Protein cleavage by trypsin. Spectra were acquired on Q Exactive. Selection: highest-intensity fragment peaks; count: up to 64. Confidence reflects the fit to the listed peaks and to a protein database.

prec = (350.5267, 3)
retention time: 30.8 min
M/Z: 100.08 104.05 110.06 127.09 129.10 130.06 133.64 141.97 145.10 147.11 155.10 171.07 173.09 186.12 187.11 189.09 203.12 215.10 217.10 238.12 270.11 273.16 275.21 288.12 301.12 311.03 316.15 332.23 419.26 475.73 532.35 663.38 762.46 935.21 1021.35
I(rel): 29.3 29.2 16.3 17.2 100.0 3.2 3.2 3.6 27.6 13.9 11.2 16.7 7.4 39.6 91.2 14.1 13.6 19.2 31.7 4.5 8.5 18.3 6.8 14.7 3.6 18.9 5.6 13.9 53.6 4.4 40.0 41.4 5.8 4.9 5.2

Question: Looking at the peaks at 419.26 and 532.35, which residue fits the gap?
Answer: Observed 113.09, residue mass 113.08, matched to leucine or isoleucine (L/I).

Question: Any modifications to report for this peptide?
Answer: No, there is none to report.

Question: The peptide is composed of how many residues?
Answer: Its length is 10 residues.

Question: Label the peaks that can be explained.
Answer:
147.11  y1
275.21  y2
332.23  y3
419.26  y4
532.35  y5
663.38  y6
762.46  y7
173.09  b2
288.12  b3
129.10  y1-H2O
270.11  b3-H2O
145.10  a2
273.16  SGK internal
104.05  immonium M

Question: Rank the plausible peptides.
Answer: ATDVMLSGKK
P(correct): 0.99
Not ruled out: none close